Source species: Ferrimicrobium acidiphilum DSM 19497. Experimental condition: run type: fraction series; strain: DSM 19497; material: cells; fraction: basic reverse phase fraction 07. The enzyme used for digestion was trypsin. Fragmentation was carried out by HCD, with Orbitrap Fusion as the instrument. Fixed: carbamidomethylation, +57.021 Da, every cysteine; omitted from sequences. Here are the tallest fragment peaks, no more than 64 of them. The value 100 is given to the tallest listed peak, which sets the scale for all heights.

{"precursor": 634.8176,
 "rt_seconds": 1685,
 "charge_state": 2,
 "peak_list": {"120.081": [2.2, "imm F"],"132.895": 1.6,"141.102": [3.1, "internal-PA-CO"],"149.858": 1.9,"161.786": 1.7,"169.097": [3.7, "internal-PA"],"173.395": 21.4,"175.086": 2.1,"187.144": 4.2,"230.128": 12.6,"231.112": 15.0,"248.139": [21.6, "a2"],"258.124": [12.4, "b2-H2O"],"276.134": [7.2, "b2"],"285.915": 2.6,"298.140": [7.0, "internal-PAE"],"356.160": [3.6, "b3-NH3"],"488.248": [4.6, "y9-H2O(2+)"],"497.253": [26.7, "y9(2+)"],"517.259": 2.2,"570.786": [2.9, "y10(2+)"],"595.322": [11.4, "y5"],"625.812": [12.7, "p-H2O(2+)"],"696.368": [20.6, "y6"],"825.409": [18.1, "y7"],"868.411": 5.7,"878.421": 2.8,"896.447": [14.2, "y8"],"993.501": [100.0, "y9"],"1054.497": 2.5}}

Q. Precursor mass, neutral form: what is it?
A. 1267.621 Da, i.e. (m/z − 1.00728) × 2.

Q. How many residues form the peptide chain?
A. The peptide has 11 residues.

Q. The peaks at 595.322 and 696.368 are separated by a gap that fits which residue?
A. The residue mass of threonine (T) is 101.048, which matches the gap of 101.046.

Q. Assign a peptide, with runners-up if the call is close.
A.
1) QFPAETGIYSR (0.99)